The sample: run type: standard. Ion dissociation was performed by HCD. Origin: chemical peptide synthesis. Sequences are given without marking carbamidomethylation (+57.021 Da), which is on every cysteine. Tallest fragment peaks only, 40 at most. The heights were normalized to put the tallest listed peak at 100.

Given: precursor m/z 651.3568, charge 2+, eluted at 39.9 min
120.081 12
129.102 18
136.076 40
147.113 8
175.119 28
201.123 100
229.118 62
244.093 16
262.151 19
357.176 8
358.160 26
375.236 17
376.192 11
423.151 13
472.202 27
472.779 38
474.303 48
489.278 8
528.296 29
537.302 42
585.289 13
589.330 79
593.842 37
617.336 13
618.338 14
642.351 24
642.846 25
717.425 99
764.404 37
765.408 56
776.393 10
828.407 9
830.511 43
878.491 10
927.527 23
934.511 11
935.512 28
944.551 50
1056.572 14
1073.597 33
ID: DLENLKDVLSR (firm, 99%)
Molecular formula: C55H96N16O20
Theoretical neutral mass: 1300.6987 Da
Precursor error: +0.3 ppm
Intensity explained: 76%
Backbone bonds with an ion: 10 of 10
Stretches of unproven order: none
Interpreted peaks: 175.119 -> y1 | 201.123 -> a2 | 229.118 -> b2 | 244.093 -> internal EN | 262.151 -> y2 | 357.176 -> internal LEN | 358.160 -> b3 | 375.236 -> y3 | 472.202 -> b4 | 472.779 -> y8(2+) | 474.303 -> y4 | 528.296 -> y9-H2O(2+) | 537.302 -> y9(2+) | 585.289 -> b5 | 589.330 -> y5 | 593.842 -> y10(2+) | 642.351 -> prec-H2O(2+) | 642.846 -> prec-NH3(2+) | 717.425 -> y6 | 828.407 -> b7 | 830.511 -> y7 | 927.527 -> y8-NH3 | 944.551 -> y8 | 1056.572 -> y9-NH3 | 1073.597 -> y9